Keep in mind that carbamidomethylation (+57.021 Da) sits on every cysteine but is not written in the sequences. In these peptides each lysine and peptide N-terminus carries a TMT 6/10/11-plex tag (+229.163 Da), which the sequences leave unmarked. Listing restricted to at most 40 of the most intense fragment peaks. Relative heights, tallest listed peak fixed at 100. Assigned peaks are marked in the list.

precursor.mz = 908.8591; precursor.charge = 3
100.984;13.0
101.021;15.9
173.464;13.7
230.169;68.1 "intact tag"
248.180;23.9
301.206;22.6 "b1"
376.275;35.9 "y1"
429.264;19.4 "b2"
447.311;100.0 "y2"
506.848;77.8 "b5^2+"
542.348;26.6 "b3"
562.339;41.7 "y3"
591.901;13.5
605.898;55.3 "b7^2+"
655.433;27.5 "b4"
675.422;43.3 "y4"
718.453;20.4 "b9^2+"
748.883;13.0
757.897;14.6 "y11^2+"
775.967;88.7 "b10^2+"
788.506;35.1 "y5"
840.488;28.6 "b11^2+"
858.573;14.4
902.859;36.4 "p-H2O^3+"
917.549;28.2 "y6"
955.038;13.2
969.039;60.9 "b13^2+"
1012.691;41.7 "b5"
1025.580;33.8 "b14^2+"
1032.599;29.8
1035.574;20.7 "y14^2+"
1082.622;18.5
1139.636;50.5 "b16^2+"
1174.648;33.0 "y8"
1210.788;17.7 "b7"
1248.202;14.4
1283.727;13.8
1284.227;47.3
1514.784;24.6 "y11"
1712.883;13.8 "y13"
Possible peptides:
1) AQLLKPTPQDEQELLDAK, probability 99%
Precursor error: -4.5 ppm | Explained intensity: 81% | Protein match: Ribosomal protein/NADH dehydrogenase domain-containing protein (CTHT_0008640, G0S040)

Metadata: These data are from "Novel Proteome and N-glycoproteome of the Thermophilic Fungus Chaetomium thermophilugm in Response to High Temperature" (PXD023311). Sample from Thermochaetoides thermophila. Recorded for this sample: strain: CGMCC 3.17990; material: mycelium; medium: CCM medium; time: 3 days growth; temperature: 30, 50 and 55 °C mixed in one TMT set; fraction: 17. Digestion of the proteins employed trypsin. Instrument and fragmentation method: Q Exactive Plus, HCD.